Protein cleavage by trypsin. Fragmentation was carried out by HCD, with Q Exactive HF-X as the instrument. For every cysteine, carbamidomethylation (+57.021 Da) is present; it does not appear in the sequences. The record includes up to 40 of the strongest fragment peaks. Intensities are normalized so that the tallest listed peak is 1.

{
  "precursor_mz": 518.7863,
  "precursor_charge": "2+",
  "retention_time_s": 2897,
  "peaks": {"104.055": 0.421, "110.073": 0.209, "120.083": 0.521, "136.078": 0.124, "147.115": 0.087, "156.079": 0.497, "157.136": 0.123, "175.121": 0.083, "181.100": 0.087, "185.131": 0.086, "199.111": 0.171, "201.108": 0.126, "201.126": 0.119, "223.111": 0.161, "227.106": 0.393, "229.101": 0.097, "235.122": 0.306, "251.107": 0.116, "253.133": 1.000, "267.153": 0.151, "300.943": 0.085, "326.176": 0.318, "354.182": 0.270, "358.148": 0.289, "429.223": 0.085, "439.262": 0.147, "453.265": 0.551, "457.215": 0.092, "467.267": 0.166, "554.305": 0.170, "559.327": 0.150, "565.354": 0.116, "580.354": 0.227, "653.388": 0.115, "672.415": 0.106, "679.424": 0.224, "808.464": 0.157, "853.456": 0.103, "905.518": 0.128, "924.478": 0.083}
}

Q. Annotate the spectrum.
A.
* 253.133 = y2
* 453.265 = y8^2+
* 156.079 = y1
* 104.055 = M immonium
* 227.106 = int PE
* 326.176 = int PEV
* 235.122 = y2-H2O
* 358.148 = b3
* 354.182 = y3
* 580.354 = y5
* 679.424 = y6
* 110.073 = H immonium
* 199.111 = int TP
* 467.267 = y4
* 808.464 = y7
* 439.262 = int PEVL
* 905.518 = y8
* 201.108 = a2
* 229.101 = b2
* 457.215 = b4
* 181.100 = int TP-H2O
* 429.223 = a4

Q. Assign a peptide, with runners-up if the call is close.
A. MPEVLITPH (prob. 99%)

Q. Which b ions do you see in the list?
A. b2, b3 and b4.

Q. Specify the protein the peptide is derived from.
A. Phosphoglycerate dehydrogenase (MX635_01405, A0AAW8R9P7, Carnobacterium divergens), residues 268 to 276 (not unique: other genes encoding it, 1).